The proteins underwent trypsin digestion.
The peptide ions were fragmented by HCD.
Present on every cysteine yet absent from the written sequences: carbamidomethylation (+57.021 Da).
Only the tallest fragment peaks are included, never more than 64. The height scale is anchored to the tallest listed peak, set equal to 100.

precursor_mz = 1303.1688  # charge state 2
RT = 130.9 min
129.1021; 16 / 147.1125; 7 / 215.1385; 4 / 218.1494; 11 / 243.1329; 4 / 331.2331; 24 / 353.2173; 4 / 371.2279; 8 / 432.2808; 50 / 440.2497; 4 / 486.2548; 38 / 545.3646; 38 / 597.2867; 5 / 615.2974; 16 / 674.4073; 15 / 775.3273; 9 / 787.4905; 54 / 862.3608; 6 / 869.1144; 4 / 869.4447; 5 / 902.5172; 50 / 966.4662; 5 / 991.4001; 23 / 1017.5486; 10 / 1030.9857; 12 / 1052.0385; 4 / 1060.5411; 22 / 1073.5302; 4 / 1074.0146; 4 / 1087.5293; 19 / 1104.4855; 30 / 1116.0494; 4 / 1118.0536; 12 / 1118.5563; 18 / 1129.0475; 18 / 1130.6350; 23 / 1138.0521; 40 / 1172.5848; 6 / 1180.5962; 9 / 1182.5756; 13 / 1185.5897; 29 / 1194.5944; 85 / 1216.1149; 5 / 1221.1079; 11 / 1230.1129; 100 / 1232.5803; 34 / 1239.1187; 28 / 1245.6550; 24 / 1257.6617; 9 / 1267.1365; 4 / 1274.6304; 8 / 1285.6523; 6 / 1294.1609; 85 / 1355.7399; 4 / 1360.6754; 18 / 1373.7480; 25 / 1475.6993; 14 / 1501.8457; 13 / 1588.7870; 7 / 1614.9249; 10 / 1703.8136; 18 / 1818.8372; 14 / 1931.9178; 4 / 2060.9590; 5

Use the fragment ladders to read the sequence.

From precursor m/z 1303.1688 and charge 2+, the neutral mass comes to 2604.323 Da.

y ladder, read from the C-terminal end, beginning with water plus a proton (19.018):
y1 147.1125: +128.0947 = K
y2 218.1494: +71.0369 = A
y3 331.2331: +113.0837 = L/I
y4 432.2808: +101.0477 = T
y5 545.3646: +113.0838 = L/I
y6 674.4073: +129.0427 = E
y7 787.4905: +113.0832 = L/I
y8 902.5172: +115.0267 = D
y9 1017.5486: +115.0314 = D
y10 1130.6350: +113.0864 = L/I
y11 1245.6550: +115.0200 = D
y12 1373.7480: +128.0930 = K
y13 1501.8457: +128.0977 = K
y14 1614.9249: +113.0792 = L/I
MH+ - last y ion: 990.41 = an unresolved gap

Starting from a proton (1.007), the b series reads from the N-terminus:
b 371.2279: +370.2206 = an unresolved gap
b 486.2548: +115.0269 = D
b 615.2974: +129.0426 = E
b 775.3273: +160.0299 = C(+57.02)
b 862.3608: +87.0335 = S
b 991.4001: +129.0393 = E
b 1104.4855: +113.0854 = L/I
b 1232.5803: +128.0948 = K
b 1360.6754: +128.0951 = K
b 1475.6993: +115.0239 = D
b 1588.7870: +113.0877 = L/I
b 1703.8136: +115.0266 = D
b 1818.8372: +115.0236 = D
b 1931.9178: +113.0806 = L/I
b 2060.9590: +129.0412 = E

Reading, N- to C-terminus: [370.2206 Da]DECSELKKDLDDLELTLAK (unresolved stretches are given as masses). Leu and Ile weigh the same, so both are written L.

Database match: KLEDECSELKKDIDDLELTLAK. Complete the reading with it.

Gap 370.2206 -> KLE (370.222)
Calculated mass 2604.320 Da; observed 2604.323 Da.

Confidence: 99%
Fragment ions: 1230.1129 b21²⁺; 1194.5944 b20²⁺; 1294.1609 p-H2O²⁺; 787.4905 y7; 902.5172 y8; 432.2808 y4; 1138.0521 b19²⁺; 486.2548 b4; 545.3646 y5; 1232.5803 b10; 1104.4855 b9; 1185.5897 b20-H2O²⁺; 1239.1187 y21²⁺; 1373.7480 y12; 1245.6550 y11; 331.2331 y3; 991.4001 b8; 1130.6350 y10; 1060.5411 y18²⁺; 1087.5293 b18²⁺; 1118.5563 y19²⁺ M+1; 1703.8136 b14; 1129.0475 b19-H2O²⁺; 1360.6754 b11; 615.2974 b5; 129.1021 y1-H2O; 674.4073 y6; 1475.6993 b12; 1818.8372 b15; 1501.8457 y13; 1182.5756 y20²⁺; 1030.9857 b17²⁺; 1118.0536 y19²⁺; 218.1494 y2; 1221.1079 b21-H2O²⁺; 1017.5486 y9; 1614.9249 y14; 775.3273 b6; 371.2279 b3; 147.1125 y1; 1588.7870 b13; 862.3608 b7; 966.4662 b16²⁺; 2060.9590 b17; 597.2867 b5-H2O; 353.2173 b3-H2O; 243.1329 LE internal; 215.1385 LT internal; 1355.7399 y12-H2O; 1931.9178 b16